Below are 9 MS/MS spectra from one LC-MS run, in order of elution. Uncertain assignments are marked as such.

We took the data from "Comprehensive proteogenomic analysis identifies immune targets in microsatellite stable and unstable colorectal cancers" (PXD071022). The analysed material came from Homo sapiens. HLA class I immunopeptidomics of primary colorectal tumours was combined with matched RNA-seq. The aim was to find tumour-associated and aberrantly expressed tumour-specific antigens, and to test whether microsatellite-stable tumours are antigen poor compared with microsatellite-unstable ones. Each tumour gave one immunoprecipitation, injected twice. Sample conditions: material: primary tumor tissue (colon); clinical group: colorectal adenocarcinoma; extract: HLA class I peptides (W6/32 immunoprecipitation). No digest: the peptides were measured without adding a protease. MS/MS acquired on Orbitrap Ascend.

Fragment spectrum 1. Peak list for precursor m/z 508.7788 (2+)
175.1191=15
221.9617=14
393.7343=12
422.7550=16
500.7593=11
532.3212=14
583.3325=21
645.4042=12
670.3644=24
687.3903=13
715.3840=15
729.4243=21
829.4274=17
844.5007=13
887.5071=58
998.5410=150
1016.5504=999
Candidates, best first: {"ETVSPTRAR": "90%"}
What each peak is: {"175.1191": "y1", "687.3903": "y6", "393.7343": "y7++", "887.5071": "y8", "583.3325": "y5-NH3", "670.3644": "y6-NH3", "1016.5504": "precursor"}

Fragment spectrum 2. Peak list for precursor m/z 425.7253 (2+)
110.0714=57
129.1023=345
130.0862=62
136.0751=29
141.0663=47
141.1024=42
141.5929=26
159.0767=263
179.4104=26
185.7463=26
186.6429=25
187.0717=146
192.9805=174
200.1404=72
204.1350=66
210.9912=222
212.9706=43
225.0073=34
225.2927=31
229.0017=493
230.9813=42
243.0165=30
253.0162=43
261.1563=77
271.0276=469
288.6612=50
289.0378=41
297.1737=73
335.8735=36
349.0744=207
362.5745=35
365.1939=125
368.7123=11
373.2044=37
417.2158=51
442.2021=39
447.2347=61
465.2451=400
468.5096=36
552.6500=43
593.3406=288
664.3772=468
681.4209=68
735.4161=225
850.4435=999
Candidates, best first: {"DAAKGFGGK": "99%"}
What each peak is: {"204.1350": "y2", "261.1563": "y3", "465.2451": "y5", "593.3406": "y6", "297.1737": "y6++", "664.3772": "y7", "735.4161": "y8", "187.0717": "b2", "129.1023": "y1-H2O", "130.0862": "y1-NH3", "288.6612": "y6-NH3++", "159.0767": "a2", "417.2158": "precursor-NH3++", "850.4435": "precursor"}

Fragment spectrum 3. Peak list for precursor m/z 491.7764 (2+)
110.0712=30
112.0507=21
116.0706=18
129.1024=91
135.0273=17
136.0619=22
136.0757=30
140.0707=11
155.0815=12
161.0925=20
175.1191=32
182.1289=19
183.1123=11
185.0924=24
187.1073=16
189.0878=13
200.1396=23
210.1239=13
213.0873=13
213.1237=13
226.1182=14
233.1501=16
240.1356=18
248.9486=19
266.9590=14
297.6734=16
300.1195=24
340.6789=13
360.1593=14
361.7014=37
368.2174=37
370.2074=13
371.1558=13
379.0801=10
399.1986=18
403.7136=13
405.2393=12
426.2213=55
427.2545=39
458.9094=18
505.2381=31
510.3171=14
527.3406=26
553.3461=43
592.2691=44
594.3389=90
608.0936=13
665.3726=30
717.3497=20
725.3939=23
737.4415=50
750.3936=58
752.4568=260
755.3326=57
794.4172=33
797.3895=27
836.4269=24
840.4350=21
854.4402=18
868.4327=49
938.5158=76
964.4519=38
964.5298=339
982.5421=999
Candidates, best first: not identified

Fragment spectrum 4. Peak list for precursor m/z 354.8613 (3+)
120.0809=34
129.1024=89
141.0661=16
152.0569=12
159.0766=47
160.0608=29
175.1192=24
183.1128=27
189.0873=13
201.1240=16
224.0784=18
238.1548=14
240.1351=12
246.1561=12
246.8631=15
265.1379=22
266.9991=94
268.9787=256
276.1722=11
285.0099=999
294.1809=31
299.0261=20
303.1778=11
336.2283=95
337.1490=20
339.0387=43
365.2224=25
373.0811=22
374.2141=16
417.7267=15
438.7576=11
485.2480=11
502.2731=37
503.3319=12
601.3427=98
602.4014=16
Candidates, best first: {"DAFKVQQAR": "90%"}
What each peak is: {"175.1192": "y1", "246.1561": "y2", "374.2141": "y3", "502.2731": "y4", "601.3427": "y5", "365.2224": "y6++", "438.7576": "y7++", "485.2480": "y4-NH3", "159.0766": "a2", "120.0809": "Imm-F"}

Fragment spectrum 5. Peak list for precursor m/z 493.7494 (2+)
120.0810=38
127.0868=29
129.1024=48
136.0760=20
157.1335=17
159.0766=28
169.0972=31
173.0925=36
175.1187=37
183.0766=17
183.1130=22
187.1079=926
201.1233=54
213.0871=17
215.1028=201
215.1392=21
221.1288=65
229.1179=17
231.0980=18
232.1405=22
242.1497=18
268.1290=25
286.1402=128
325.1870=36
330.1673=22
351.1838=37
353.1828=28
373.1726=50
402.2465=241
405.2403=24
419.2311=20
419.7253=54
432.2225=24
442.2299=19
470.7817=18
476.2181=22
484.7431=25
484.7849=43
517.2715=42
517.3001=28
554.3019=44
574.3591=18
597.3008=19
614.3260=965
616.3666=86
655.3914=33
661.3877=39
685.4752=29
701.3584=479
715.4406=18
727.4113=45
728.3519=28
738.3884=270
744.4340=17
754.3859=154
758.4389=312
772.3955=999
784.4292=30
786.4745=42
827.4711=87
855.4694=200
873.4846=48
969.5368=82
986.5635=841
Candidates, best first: {"DVASPDGLGR": "99%"}
What each peak is: {"175.1187": "y1", "232.1405": "y2", "402.2465": "y4", "517.2715": "y5", "614.3260": "y6", "701.3584": "y7", "351.1838": "y7++", "772.3955": "y8", "215.1028": "b2", "286.1402": "b3", "373.1726": "b4", "597.3008": "y6-NH3", "754.3859": "y8-H2O", "268.1290": "b3-H2O", "187.1079": "a2", "484.7431": "precursor-H2O++", "159.0766": "internal AS", "213.0871": "internal PD"}

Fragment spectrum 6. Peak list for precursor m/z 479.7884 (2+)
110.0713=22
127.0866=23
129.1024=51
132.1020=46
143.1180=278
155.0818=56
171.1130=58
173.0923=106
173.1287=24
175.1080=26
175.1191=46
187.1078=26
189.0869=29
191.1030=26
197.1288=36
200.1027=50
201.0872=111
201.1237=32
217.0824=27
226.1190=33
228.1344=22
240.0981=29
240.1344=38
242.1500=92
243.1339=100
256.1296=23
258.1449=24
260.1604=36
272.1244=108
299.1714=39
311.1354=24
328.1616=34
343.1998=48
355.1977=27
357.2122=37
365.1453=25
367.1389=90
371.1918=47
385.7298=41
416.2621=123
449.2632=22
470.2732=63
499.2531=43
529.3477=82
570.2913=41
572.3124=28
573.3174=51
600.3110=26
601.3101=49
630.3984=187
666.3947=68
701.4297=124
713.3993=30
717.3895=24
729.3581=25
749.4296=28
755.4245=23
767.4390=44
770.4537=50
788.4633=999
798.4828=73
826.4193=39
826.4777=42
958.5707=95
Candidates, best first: {"AVSATIIQR": "99%"}
What each peak is: {"175.1191": "y1", "416.2621": "y3", "529.3477": "y4", "630.3984": "y5", "701.4297": "y6", "788.4633": "y7", "171.1130": "b2", "258.1449": "b3", "770.4537": "y7-H2O", "385.7298": "y7-H2O++", "240.1344": "b3-H2O", "143.1180": "a2", "958.5707": "precursor", "155.0818": "internal AT-H2O", "173.0923": "internal AT", "187.1078": "internal VS", "242.1500": "internal IQ"}

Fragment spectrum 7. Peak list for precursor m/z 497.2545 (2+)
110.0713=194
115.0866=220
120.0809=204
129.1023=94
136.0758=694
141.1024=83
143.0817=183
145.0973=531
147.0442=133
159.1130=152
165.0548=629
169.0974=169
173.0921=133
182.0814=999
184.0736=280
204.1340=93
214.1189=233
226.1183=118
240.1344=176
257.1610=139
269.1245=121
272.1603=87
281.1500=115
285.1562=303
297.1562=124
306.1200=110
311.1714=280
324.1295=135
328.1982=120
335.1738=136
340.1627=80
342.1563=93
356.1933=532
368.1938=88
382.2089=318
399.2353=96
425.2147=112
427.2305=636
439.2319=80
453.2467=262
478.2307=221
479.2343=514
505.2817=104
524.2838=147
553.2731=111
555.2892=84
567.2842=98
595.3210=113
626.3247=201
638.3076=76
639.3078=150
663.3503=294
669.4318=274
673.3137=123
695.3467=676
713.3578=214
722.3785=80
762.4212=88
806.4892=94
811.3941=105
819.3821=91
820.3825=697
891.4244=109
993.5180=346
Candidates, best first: {"AAAAAAAQSVY": "99%"}
What each peak is: {"182.0814": "y1", "281.1500": "y2", "143.0817": "b2", "214.1189": "b3", "285.1562": "b4", "356.1933": "b5", "427.2305": "b6", "626.3247": "b8", "713.3578": "b9", "478.2307": "y4-H2O", "695.3467": "b9-H2O", "115.0866": "a2", "257.1610": "a4", "328.1982": "a5", "399.2353": "a6", "136.0758": "Imm-Y"}

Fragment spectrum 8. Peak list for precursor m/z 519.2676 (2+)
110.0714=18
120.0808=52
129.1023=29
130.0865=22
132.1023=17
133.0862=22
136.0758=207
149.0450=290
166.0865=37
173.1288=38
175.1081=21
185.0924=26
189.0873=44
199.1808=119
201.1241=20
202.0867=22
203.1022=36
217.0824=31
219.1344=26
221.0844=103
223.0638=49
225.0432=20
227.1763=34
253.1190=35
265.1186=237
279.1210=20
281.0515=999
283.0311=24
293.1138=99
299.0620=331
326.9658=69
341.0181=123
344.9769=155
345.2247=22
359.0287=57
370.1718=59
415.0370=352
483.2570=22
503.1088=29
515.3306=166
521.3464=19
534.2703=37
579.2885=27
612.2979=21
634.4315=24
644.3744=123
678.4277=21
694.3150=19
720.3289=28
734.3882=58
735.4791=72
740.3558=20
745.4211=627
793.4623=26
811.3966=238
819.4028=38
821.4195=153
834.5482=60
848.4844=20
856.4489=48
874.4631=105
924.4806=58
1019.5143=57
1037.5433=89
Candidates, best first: {"YETEGIRGL": "99%"}
What each peak is: {"132.1023": "y1", "345.2247": "y3", "515.3306": "y5", "644.3744": "y6", "745.4211": "y7", "874.4631": "y8", "293.1138": "b2", "856.4489": "y8-H2O", "265.1186": "a2", "136.0758": "Imm-Y"}

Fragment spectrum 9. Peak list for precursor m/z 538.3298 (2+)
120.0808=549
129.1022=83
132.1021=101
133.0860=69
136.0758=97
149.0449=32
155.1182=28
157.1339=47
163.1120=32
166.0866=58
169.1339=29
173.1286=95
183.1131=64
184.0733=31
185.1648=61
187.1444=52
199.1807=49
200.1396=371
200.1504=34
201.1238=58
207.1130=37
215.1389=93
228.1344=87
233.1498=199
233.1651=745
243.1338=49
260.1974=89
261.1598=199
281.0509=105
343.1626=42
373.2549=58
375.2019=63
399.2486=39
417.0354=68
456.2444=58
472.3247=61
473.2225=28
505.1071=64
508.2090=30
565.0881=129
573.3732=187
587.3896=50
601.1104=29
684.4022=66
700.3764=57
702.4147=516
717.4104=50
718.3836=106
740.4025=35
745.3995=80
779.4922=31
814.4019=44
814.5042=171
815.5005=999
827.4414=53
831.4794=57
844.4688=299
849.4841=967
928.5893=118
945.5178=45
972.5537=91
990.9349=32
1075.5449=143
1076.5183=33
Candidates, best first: {"FLLETVVRV": "99%"}
What each peak is: {"373.2549": "y3", "472.3247": "y4", "573.3732": "y5", "702.4147": "y6", "815.5005": "y7", "928.5893": "y8", "261.1598": "b2", "684.4022": "y6-H2O", "399.2486": "y7-H2O++", "233.1651": "a2", "173.1286": "internal TV-CO", "183.1131": "internal TV-H2O", "201.1238": "internal TV", "215.1389": "internal LE-CO", "243.1338": "internal LE", "120.0808": "Imm-F"}
Apparently also in the isolation window: NLFDRVVTL/2 at m/z 538.81, with y1 132.1021, b2 228.1344, y2 233.1498, b3 375.2019, y5 587.3896, b6 745.3995, b7 844.4688, y7 849.4841, b8 945.5178